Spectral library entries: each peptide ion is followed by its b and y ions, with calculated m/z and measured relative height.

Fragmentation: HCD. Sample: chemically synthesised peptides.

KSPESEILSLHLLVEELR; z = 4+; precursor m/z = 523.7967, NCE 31
(175.119,21) y(1)
(216.134,5) b(2)
(288.203,25) y(2)
(417.246,13) y(3)
(442.230,16) b(4)
(504.795,52) y(8)++
(529.262,11) b(5)
(546.288,32) y(4)
(561.338,14) y(9)++
(602.328,4) b(16)+++
(604.854,57) y(10)++
(611.327,11) b(11)++
(645.357,36) y(5)
(655.361,4) y(17)+++
(658.304,86) b(6)
(661.396,100) y(11)++
(667.869,15) b(12)++
(717.938,29) y(12)++
(758.441,53) y(6)
(771.388,32) b(7)
(871.525,48) y(7)
(1008.584,16) y(8)

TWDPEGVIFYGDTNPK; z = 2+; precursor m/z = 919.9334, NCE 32
(147.113,13) y(1)
(244.166,50) y(2)
(288.134,63) b(2)
(358.208,19) y(3)
(403.161,54) b(3)
(459.256,37) y(4)
(574.283,11) y(5)
(631.305,51) y(6)
(718.856,23) y(13)++
(785.346,18) b(7)
(794.368,55) y(7)
(898.430,7) b(8)
(941.436,100) y(8)
(1054.520,93) y(9)
(1153.589,12) y(10)
(1210.610,45) y(11)
(1339.653,17) y(12)
(1436.706,64) y(13)
(1551.733,21) y(14)

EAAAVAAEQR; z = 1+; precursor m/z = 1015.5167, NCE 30
(175.119,48) y(1)
(272.124,15) b(3)
(303.178,100) y(2)
(343.161,33) b(4)
(442.230,24) b(5)
(513.267,27) b(6)
(584.304,14) b(7)
(713.346,9) b(8)
(886.474,47) y(9)

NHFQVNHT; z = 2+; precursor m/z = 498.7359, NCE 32
(252.109,100) b(2)
(257.124,22) y(2)
(371.167,18) y(3)
(399.178,27) b(3)
(439.207,8) b(7)++
(441.714,15) y(7)++
(470.236,9) y(4)
(527.236,21) b(4)
(598.294,15) y(5)
(626.305,29) b(5)
(740.347,31) b(6)
(745.363,38) y(6)

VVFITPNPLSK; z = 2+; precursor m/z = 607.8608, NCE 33
(147.113,2) y(1)
(199.144,62) b(2)
(234.145,8) y(2)
(328.192,4) y(6)++
(346.213,29) b(3)
(378.716,7) y(7)++
(444.282,49) y(4)
(459.297,3) b(4)
(558.325,8) y(5)
(560.344,2) b(5)
(655.377,93) y(6)
(756.425,100) y(7)
(869.509,35) y(8)
(1016.578,65) y(9)
(1115.646,3) y(10)

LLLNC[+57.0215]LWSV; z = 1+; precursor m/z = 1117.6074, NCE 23
(454.302,11) b(4)
(614.333,46) b(5)
(664.312,12) y(5)
(727.417,66) b(6)
(778.355,13) y(6)
(891.439,24) y(7)
(913.496,100) b(7)
(1000.528,43) b(8)

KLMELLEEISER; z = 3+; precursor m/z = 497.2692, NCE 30
(175.119,13) y(1)
(196.100,2) y(3)++
(242.186,2) b(2)
(252.642,9) y(4)++
(304.162,11) y(2)
(364.722,2) b(6)++
(373.227,4) b(3)
(381.685,2) y(6)++
(391.194,100) y(3)
(438.227,2) y(7)++
(502.269,16) b(4)
(504.278,61) y(4)
(615.353,76) b(5)
(633.320,65) y(5)
(728.438,38) b(6)
(762.363,51) y(6)
(857.480,19) b(7)
(875.447,4) y(7)
(986.523,19) b(8)
(988.531,2) y(8)

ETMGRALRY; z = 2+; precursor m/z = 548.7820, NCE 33
(182.081,50) y(1)
(231.098,30) b(2)
(458.245,100) b(8)++
(484.261,90) y(8)++
(522.303,30) y(4)
(759.382,20) b(7)

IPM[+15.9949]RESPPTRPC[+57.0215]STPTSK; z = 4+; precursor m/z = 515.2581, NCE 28
(147.113,2) y(1)
(234.145,1) y(2)
(365.681,2) b(6)++
(432.245,1) y(4)
(443.559,3) y(12)+++
(509.247,1) b(13)+++
(515.584,3) y(14)+++
(616.309,9) y(11)++
(616.629,8) y(16)+++
(643.323,5) b(5)
(648.980,100) y(17)+++
(664.835,6) y(12)++
(730.355,1) b(6)
(813.890,1) b(14)++

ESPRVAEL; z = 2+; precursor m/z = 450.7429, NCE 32
(132.102,77) y(1)
(217.082,8) b(2)
(261.145,2) y(2)
(342.706,6) y(6)++
(470.236,6) b(4)
(569.304,4) b(5)
(587.351,4) y(5)
(640.341,21) b(6)
(684.404,100) y(6)
(769.384,32) b(7)
(771.436,10) y(7)